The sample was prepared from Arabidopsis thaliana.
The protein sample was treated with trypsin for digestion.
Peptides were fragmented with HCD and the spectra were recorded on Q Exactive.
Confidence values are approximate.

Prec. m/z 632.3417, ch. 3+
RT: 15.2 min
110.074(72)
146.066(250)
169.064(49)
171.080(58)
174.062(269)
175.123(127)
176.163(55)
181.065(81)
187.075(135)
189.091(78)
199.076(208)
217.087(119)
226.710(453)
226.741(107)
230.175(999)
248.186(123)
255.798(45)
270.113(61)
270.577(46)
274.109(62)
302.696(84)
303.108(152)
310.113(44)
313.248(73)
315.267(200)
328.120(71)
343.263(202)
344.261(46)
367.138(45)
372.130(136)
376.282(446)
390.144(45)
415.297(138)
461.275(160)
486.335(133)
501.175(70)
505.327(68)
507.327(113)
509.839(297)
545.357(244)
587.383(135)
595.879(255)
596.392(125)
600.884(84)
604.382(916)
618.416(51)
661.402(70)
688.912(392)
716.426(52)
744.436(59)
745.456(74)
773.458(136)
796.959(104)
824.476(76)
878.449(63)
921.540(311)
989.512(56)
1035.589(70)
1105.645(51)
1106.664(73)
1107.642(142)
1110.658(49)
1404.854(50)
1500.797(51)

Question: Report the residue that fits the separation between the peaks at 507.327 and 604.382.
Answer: For a gap of 97.055, the match is proline (P), with residue mass 97.053.

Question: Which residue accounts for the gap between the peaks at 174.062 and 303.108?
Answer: gap=129.046; residue=glutamate (E); residue mass=129.043

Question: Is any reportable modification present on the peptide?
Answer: Yes, the following: acetylation on the N-terminus, a TMT 6/10/11-plex tag on K10 and a TMT 6/10/11-plex tag on K13.

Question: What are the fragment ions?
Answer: 376.282 y1 +K[+229.1629] | 507.327 y2 +M | 604.382 y3 +P | 302.696 y3++ | 509.839 y5++ +GK[+229.1629] | 545.357 y6++ +A | 595.879 y7++ +T | 688.912 y9++ +GE | 796.959 y11++ +SE | 174.062 b1 +[+42.0106]-M | 303.108 b2 +E | 390.144 b3 +S | 744.436 y10-H2O++ | 372.130 b3-H2O | 501.175 b4-H2O | 146.066 a1 | 274.109 int. SEG | 486.335 int. AGK[+229.1629] | 587.383 int. TAGK[+229.1629] | 230.175 cleaved tag

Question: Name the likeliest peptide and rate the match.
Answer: [+42.0106]-MESEGETAGK[+229.1629]PMK[+229.1629] (secure)

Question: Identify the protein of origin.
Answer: Cellulose synthase A catalytic subunit 3 [UDP-forming] (CESA3, Q941L0), residues 1 to 13; number of other genes with the same peptide: 1.

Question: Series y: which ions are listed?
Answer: y1, y2, y3, y5, y6, y7, y9 and y11.

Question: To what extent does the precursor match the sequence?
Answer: Error +23.8 ppm vs. calculated m/z 632.3267.

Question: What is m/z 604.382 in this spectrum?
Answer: The ion observed at m/z 604.382 is y3. It represents the last 3 residues (PMK), charge 1+.